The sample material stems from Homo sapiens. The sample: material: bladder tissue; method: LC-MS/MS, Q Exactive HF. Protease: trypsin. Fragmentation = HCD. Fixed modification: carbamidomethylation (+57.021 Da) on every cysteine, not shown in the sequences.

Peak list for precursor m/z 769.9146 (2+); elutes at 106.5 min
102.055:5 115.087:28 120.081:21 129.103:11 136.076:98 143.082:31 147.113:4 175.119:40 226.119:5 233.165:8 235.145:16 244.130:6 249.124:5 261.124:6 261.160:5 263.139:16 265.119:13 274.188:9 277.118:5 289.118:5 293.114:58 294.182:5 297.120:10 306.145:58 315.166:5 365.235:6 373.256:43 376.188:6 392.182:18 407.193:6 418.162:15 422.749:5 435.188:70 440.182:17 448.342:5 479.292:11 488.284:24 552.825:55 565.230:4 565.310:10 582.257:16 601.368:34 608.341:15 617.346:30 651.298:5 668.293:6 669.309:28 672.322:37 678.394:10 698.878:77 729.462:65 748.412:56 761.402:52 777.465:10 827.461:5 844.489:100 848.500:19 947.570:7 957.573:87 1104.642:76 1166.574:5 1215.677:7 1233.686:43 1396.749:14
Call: (carb)-VYEFLDKLDVVR (0.99)
Formula: C71H111N17O21; Bonds covered: 11 of 11; Organism: Homo sapiens; Neutral mass: 1537.815 Da
Ions assigned: 102.06 = imm E | 115.09 = a1 | 120.08 = imm F | 136.08 = imm Y | 143.08 = b1 | 175.12 = y1 | 233.17 = internal FL-CO | 244.13 = internal DK | 249.12 = internal EF-CO | 261.16 = internal FL | 265.12 = internal YE-CO | 274.19 = y2 | 277.12 = internal EF | 293.11 = internal YE | 306.15 = b2 | 365.24 = y6²⁺ | 373.26 = y3 | 376.19 = internal FLD | 407.19 = a3 | 422.75 = y7²⁺ | 435.19 = b3 | 440.18 = internal YEF | 479.29 = y8²⁺ | 488.28 = y4 | 552.83 = y9²⁺ | 582.26 = b4 | 601.37 = y5 | 608.34 = y10-H2O²⁺ | 617.35 = y10²⁺ | 698.88 = y11²⁺ | 729.46 = y6 | 761.40 = parent-NH3²⁺ | 827.46 = y7-NH3 | 844.49 = y7 | 957.57 = y8 | 1104.64 = y9 | 1166.57 = b9 | 1215.68 = y10-H2O | 1233.69 = y10 | 1396.75 = y11
Likely co-fragmented peptide: QGQYSPMAIEEQVAVIYAGVR (3+, m/z 770.39): 565.31 = y5 | 678.39 = y6 | 777.47 = y7 | 848.50 = y8 | 947.57 = y9